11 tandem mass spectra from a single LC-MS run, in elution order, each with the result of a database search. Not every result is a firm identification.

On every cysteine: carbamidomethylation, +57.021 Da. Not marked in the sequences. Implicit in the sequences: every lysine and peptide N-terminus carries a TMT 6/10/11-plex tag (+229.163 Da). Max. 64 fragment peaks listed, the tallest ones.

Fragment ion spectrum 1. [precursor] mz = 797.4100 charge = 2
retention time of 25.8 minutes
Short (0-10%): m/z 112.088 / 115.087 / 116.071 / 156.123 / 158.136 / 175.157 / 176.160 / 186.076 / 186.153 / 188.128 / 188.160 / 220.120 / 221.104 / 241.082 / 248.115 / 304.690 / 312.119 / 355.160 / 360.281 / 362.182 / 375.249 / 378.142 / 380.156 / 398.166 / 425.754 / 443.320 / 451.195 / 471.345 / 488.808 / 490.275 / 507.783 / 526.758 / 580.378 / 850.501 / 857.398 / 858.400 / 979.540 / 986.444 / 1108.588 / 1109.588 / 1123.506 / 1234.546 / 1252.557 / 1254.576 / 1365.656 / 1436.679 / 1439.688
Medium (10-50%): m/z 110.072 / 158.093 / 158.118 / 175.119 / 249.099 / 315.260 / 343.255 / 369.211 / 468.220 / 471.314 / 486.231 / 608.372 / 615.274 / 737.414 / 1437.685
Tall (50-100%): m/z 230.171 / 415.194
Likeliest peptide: IQHELEEAE[Dehydrated]ER (0.30); or LQHELEEAE[Dehydrated]ER (0.30); or IQHELEEAEE[Dehydrated]R (0.30)
Assignments under the best match:
175.119  y1
415.194  y3
486.231  y4
615.274  y5
857.398  y7
986.444  y8
1123.506  y9
343.255  b1
471.314  b2
608.372  b3
737.414  b4
850.501  b5
425.754  b5(2+)
979.540  b6
490.275  b6(2+)
1108.588  b7
158.093  y1-NH3
398.166  y3-NH3
468.220  y4-H2O
1234.546  y10-NH3
315.260  a1
443.320  a2
580.378  a3
241.082  int. E[Dehydrated]E
312.119  int. EAE[Dehydrated]
110.072  immonium H
112.088  immonium R-NH3
230.171  whole tag

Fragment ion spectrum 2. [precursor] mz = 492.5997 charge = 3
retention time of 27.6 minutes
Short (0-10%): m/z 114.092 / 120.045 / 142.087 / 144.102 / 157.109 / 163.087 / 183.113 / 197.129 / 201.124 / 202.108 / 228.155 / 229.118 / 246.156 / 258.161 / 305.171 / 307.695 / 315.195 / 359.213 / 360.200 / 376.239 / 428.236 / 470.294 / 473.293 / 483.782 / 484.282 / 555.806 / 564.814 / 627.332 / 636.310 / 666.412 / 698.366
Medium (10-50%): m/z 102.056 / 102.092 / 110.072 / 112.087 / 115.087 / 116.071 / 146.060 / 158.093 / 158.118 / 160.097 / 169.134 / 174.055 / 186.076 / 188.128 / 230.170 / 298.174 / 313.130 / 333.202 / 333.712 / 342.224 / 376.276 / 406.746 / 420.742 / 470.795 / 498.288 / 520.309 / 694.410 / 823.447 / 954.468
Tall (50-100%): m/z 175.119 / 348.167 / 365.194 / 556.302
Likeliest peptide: ERPVEVGDW[Trp->Kynurenin]R (0.90)
Modifications: oxidation to kynurenine on W9
Intensity explained: 54%
Taxon: Mus musculus
Assignments:
175.119  y1
365.194  y2
636.310  y5
359.213  b1
258.161  b2(2+)
420.742  b5(2+)
556.302  b8(2+)
157.109  y1-H2O
158.093  y1-NH3
348.167  y2-NH3
498.288  b2-NH3
298.174  b3-NH3(2+)
694.410  b4-NH3
823.447  b5-NH3
169.134  int. PV-CO
197.129  int. PV
201.124  int. VE-CO
229.118  int. VE
102.056  immonium E
112.087  immonium R-NH3
230.170  whole tag

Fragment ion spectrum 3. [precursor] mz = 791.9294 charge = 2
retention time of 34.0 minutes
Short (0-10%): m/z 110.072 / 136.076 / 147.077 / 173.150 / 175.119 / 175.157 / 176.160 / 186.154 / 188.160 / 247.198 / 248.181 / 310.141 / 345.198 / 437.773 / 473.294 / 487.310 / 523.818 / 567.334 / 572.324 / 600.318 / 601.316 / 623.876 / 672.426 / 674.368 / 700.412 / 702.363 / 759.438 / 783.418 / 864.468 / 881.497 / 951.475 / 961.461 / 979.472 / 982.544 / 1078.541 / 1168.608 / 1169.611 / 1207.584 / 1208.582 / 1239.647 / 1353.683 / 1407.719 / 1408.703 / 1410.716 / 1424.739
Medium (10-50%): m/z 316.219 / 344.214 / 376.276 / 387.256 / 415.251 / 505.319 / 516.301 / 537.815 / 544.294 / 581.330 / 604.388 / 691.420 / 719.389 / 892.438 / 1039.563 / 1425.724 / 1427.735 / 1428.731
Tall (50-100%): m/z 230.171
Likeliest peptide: NAEGTW[Trp->Kynurenin]SVEK (0.90)
Modifications: oxidation to kynurenine on W6
Intensity explained: 67%
Taxon: Mus musculus
Assignments:
376.276  y1
505.319  y2
604.388  y3
691.420  y4
881.497  y5
982.544  y6
1039.563  y7
1168.608  y8
1239.647  y9
344.214  b1
415.251  b2
544.294  b3
601.316  b4
702.363  b5
892.438  b6
979.472  b7
1078.541  b8
1207.584  b9
487.310  y2-H2O
864.468  y5-NH3
961.461  b7-H2O
316.219  a1
387.256  a2
516.301  a3
674.368  a5
951.475  a7
783.418  precursor-NH3(2+)
230.171  whole tag
1169.611  y8 13C
1208.582  b9 13C

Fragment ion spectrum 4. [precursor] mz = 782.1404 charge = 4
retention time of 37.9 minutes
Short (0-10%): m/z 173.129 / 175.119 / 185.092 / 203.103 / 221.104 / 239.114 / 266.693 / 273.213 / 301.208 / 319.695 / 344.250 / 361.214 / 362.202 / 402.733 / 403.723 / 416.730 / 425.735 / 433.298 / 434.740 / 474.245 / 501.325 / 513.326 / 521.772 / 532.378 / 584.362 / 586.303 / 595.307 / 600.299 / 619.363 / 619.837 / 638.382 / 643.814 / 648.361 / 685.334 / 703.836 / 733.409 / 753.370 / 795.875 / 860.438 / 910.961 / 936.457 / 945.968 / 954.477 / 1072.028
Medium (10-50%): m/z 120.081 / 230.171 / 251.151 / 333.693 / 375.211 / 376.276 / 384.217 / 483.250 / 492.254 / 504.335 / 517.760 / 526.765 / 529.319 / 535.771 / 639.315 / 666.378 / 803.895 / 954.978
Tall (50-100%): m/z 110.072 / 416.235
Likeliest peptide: ADIHTTDSFSTLTVENCNRNDAGK picked at isotope +1 (0.99)
Modifications: only the fixed ones
Intensity explained: 82%
Taxon: Mus musculus
Assignments:
376.276  y1
433.298  y2
504.335  y3
619.363  y4
733.409  y5
639.315  y9(2+)
703.836  y10(2+)
753.370  y11(2+)
803.895  y12(2+)
860.438  y13(2+)
910.961  y14(2+)
954.477  y15(2+)
301.208  b1
416.235  b2
529.319  b3
666.378  b4
333.693  b4(2+)
384.217  b5(2+)
434.740  b6(2+)
492.254  b7(2+)
535.771  b8(2+)
945.968  y15-NH3(2+)
375.211  b5-H2O(2+)
425.735  b6-H2O(2+)
483.250  b7-H2O(2+)
526.765  b8-H2O(2+)
600.299  b9-H2O(2+)
643.814  b10-H2O(2+)
273.213  a1
501.325  a3
638.382  a4
185.092  int. TT-H2O
203.103  int. TT
221.104  int. HT-H2O
239.114  int. HT
251.151  int. IH
110.072  immonium H
120.081  immonium F
230.171  whole tag
954.978  y15(2+) 13C

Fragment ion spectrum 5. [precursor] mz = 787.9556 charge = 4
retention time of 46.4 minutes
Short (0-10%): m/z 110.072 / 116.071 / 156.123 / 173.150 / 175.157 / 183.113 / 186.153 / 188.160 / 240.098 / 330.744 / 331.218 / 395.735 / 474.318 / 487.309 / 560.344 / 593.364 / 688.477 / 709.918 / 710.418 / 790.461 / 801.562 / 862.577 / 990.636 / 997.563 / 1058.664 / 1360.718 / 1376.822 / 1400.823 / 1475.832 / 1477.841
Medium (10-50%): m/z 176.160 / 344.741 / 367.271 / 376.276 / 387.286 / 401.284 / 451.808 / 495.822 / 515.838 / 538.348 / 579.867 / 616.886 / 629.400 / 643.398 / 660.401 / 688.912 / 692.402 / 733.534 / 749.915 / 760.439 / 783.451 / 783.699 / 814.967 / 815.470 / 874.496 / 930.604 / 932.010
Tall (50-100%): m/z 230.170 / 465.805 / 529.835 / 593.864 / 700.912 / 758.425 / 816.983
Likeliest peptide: MAKS[Dehydrated]SLAGSDGALTWVNNATKK (0.15); or MAKSS[Dehydrated]LAGSDGALTWVNNATKK (0.15)
Assignments under the best match:
376.276  y1
733.534  y2
367.271  y2(2+)
616.886  y7(2+)
709.918  y8(2+)
760.439  y9(2+)
816.983  y10(2+)
1058.664  b6
529.835  b6(2+)
593.864  b8(2+)
815.470  b13(2+)
1400.823  y8-H2O
700.912  y8-H2O(2+)
749.915  b12-H2O(2+)
783.451  precursor-H2O(4+)
783.699  precursor-NH3(4+)
230.170  whole tag
710.418  y8(2+) 13C

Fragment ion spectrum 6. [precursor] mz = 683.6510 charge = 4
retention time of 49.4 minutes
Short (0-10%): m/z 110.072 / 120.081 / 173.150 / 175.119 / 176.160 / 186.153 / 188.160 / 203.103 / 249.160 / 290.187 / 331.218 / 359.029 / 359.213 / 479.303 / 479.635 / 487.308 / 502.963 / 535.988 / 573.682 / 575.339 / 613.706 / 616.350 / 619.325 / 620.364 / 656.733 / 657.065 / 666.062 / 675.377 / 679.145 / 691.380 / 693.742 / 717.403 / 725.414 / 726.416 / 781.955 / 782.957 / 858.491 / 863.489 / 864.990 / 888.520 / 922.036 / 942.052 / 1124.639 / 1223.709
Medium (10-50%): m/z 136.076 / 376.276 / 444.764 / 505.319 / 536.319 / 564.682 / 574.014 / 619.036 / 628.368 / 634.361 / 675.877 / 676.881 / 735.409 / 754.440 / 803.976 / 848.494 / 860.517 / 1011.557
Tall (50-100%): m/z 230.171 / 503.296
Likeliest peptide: EGKDFKDVIYLTEEK picked at isotope +1 (0.99)
Modifications: only the fixed ones
Intensity explained: 74%
Taxon: Mus musculus
Assignments:
376.276  y1
505.319  y2
634.361  y3
735.409  y4
848.494  y5
1011.557  y6
1124.639  y7
1223.709  y8
922.036  y11(2+)
359.213  b1
888.520  b4
444.764  b4(2+)
754.440  b7(2+)
503.296  b7(3+)
803.976  b8(2+)
536.319  b8(3+)
860.517  b9(2+)
574.014  b9(3+)
942.052  b10(2+)
628.368  b10(3+)
666.062  b11(3+)
487.308  y2-H2O
616.350  y3-H2O
717.403  y4-H2O
331.218  a1
679.145  precursor-NH3(4+)
620.364  int. KDF
120.081  immonium F
136.076  immonium Y
230.171  whole tag

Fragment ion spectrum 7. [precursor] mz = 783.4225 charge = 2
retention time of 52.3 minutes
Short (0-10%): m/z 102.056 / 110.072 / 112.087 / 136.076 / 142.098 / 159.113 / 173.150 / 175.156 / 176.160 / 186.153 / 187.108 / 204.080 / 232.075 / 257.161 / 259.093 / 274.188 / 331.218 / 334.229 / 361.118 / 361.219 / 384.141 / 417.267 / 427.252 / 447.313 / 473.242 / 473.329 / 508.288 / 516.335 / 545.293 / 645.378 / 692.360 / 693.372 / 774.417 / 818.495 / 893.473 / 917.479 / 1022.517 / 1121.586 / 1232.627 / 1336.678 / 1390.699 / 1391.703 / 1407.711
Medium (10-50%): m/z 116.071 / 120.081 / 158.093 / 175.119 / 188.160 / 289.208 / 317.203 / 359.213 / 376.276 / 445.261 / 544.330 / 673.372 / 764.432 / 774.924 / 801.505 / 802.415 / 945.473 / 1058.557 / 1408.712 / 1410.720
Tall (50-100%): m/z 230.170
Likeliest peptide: SQVEEE[Methyl]LFSVR (0.90)
Modifications: methylation on E6
Intensity explained: 67%
Taxon: Mus musculus
Assignments:
175.119  y1
274.188  y2
361.219  y3
508.288  y4
764.432  y6
893.473  y7
1022.517  y8
1121.586  y9
317.203  b1
445.261  b2
544.330  b3
673.372  b4
802.415  b5
945.473  b6
1058.557  b7
158.093  y1-NH3
257.161  y2-NH3
1232.627  y10-NH3
427.252  b2-H2O
289.208  a1
417.267  a2
516.335  a3
645.378  a4
917.479  a6
774.417  precursor-H2O(2+)
159.113  int. SV-CO
187.108  int. SV
259.093  int. EE
102.056  immonium E
112.087  immonium R-NH3
120.081  immonium F
230.170  whole tag
774.924  precursor-H2O(2+) 13C

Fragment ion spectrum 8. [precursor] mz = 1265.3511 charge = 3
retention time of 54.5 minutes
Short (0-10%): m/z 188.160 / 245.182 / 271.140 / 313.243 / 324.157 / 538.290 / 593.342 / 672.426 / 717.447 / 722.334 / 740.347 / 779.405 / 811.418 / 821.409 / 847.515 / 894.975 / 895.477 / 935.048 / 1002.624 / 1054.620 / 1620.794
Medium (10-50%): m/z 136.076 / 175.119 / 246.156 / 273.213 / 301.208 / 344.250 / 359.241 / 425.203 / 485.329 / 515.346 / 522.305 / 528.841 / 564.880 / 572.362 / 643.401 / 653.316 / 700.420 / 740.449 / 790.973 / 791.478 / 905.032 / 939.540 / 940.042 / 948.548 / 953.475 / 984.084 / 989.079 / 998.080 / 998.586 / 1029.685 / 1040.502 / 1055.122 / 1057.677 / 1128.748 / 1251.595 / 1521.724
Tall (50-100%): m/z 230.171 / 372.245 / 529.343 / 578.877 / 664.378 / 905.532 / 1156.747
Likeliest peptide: AALSAGKVPPETIDSVIVGNVM[Oxidation]QSSSDAAYLAR picked at isotope +2 (0.98)
Modifications: oxidation on M22
Intensity explained: 88%
Taxon: Mus musculus
Assignments:
175.119  y1
246.156  y2
359.241  y3
522.305  y4
593.342  y5
664.378  y6
779.405  y7
953.475  y9
1040.502  y10
301.208  b1
372.245  b2
485.329  b3
572.362  b4
643.401  b5
700.420  b6
1057.677  b7
529.343  b7(2+)
1156.747  b8
578.877  b8(2+)
740.449  b11(2+)
790.973  b12(2+)
847.515  b13(2+)
905.032  b14(2+)
948.548  b15(2+)
998.080  b16(2+)
1054.620  b17(2+)
1251.595  y12-CH4SO
1521.724  y15-CH4SO
1620.794  y16-CH4SO
939.540  b15-H2O(2+)
940.042  b15-NH3(2+)
989.079  b16-H2O(2+)
273.213  a1
344.250  a2
672.426  a6
1029.685  a7
1128.748  a8
271.140  int. VGN
324.157  int. PPE
425.203  int. PPET
538.290  int. PPETI
653.316  int. PPETID
136.076  immonium Y
230.171  whole tag
791.478  b12(2+) 13C
905.532  b14(2+) 13C
998.586  b16(2+) 13C
1055.122  b17(2+) 13C

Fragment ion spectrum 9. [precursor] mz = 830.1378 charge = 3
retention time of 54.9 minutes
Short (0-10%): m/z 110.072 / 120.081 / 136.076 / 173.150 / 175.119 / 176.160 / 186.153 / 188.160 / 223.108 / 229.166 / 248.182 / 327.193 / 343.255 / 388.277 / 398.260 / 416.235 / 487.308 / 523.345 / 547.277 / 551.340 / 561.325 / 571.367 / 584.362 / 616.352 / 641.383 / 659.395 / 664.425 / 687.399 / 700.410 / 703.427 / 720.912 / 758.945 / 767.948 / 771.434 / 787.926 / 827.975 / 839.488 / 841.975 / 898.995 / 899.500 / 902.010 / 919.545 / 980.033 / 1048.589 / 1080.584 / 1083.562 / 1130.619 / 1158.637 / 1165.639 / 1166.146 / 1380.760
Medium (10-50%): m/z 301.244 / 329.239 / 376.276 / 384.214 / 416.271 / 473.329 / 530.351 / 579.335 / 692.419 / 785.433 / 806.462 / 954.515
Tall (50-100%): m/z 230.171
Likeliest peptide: VSYIFN[Deamidated]EKEIFEGPK (0.99)
Modifications: deamidation on N6
Intensity explained: 77%
Taxon: Mus musculus
Assignments:
376.276  y1
473.329  y2
530.351  y3
659.395  y4
806.462  y5
919.545  y6
1048.589  y7
703.427  y8(2+)
767.948  y9(2+)
898.995  y11(2+)
1080.584  y14(2+)
329.239  b1
416.271  b2
579.335  b3
692.419  b4
839.488  b5
954.515  b6
1083.562  b7
720.912  b8(2+)
785.433  b9(2+)
841.975  b10(2+)
980.033  b12(2+)
641.383  y4-H2O
758.945  y9-H2O(2+)
398.260  b2-H2O
561.325  b3-H2O
301.244  a1
388.277  a2
551.340  a3
664.425  a4
487.308  int. EK
616.352  int. EKE
120.081  immonium F
136.076  immonium Y
230.171  whole tag
899.500  y11(2+) 13C

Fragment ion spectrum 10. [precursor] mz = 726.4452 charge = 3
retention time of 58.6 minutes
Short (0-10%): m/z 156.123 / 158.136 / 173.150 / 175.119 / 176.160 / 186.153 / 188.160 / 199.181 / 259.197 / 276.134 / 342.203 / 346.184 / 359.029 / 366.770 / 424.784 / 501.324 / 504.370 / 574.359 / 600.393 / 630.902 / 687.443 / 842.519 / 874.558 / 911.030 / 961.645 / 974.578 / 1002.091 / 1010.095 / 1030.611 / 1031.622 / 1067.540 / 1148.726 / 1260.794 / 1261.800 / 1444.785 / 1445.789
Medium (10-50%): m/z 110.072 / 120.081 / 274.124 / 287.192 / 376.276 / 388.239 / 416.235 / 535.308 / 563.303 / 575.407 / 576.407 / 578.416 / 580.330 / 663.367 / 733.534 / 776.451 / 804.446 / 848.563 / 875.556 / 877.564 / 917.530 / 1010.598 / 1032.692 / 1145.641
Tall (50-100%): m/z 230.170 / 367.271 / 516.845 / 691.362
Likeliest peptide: SP[Oxidation]RFALLDLEKGK (0.30)
Assignments:
376.276  y1
1032.692  y5
516.845  y5(2+)
574.359  y6(2+)
1260.794  y7
630.902  y7(2+)
687.443  y8(2+)
874.558  y11(2+)
804.446  b5
917.530  b6
1030.611  b7
1145.641  b8
342.203  int. LLD
600.393  int. LEK
120.081  immonium F
230.170  whole tag
1031.622  b7 13C
1261.800  y7 13C

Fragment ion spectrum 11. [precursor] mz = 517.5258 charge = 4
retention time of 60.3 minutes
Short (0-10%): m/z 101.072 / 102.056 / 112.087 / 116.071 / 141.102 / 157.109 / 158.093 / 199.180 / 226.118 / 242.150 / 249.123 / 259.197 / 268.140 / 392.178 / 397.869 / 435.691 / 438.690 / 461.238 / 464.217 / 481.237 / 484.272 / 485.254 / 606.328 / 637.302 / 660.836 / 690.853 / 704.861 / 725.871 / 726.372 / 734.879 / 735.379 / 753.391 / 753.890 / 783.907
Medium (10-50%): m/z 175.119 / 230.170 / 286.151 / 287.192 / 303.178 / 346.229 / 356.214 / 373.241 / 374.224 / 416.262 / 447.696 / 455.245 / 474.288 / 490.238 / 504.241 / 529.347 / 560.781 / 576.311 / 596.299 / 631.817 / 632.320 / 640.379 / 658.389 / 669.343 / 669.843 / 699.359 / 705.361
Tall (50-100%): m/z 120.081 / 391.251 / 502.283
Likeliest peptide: GSQPAGELLAAFELIQR, carrying a calcium ion in place of two protons (+37.947 Da) at an undetermined site (0.90)
Taxon: Mus musculus
Assignments:
175.119  y1
303.178  y2
416.262  y3
529.347  y4
658.389  y5
699.359  y12(2+)
734.879  y13(2+)
287.192  b1
374.224  b2
502.283  b3
157.109  y1-H2O
158.093  y1-NH3
286.151  y2-NH3
640.379  y5-H2O
690.853  y12-NH3(2+)
725.871  y13-H2O(2+)
356.214  b2-H2O
484.272  b3-H2O
485.254  b3-NH3
259.197  a1
346.229  a2
474.288  a3
226.118  int. QP
242.150  int. IQ
461.238  int. AFEL
101.072  immonium Q
102.056  immonium E
112.087  immonium R-NH3
120.081  immonium F
230.170  whole tag
726.372  y13-H2O(2+) 13C
735.379  y13(2+) 13C

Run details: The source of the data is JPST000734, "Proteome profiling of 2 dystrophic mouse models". The sample under study is from Mus musculus. Sample details: strain: C57BL/6 background; material: tibialis anterior muscle; health: mixed: healthy and Duchenne muscular dystrophy models; time: 16 weeks of age; multiplexed genotypes: wild type, mdx, mdx52 (3 mice each); fraction: IEF fraction 51. Digestion protease: trypsin. Spectra from Q Exactive, fragmentation method HCD.